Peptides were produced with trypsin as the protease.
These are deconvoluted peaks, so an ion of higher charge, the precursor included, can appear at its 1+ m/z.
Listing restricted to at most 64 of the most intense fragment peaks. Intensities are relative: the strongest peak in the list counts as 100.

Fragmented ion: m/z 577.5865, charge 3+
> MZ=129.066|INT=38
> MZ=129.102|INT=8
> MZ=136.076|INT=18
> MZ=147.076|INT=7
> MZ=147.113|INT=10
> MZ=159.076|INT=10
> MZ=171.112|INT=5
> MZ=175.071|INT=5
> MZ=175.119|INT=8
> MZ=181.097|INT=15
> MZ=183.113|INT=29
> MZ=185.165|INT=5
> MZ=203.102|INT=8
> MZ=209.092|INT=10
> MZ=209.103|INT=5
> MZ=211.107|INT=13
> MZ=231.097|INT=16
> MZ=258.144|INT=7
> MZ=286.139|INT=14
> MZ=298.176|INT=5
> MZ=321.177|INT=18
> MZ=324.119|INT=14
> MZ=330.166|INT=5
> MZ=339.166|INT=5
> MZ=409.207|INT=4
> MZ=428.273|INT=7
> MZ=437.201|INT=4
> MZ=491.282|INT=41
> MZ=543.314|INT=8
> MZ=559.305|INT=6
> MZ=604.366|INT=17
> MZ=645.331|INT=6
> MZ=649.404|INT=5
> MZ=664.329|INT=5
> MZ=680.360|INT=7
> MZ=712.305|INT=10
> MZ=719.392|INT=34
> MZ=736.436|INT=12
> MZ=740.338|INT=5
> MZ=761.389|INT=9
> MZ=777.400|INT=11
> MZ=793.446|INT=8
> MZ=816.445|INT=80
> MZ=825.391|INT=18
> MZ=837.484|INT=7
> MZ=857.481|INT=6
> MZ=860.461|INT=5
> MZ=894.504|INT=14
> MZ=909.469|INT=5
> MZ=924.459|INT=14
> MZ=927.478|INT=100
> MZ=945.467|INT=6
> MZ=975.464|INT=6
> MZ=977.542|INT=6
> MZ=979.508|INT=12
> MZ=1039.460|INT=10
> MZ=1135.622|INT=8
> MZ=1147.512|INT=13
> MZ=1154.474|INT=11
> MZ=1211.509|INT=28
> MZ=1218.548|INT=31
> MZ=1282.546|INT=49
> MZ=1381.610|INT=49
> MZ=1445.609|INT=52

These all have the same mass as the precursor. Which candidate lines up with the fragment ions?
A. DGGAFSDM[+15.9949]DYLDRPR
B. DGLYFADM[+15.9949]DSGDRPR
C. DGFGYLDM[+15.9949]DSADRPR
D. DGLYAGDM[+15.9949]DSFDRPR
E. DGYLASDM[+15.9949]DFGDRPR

D fits best.

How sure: confident
Marked peaks:
- 175.119: y1
- 428.273: y3
- 777.400: y6
- 1039.460: y8
- 1211.509: y10
- 1282.546: y11
- 1445.609: y12
- 286.139: b3
- 975.464: y8-CH4SO
- 1147.512: y10-CH4SO
- 1218.548: y11-CH4SO
- 1381.610: y12-CH4SO
- 258.144: a3
- 136.076: imm(Y)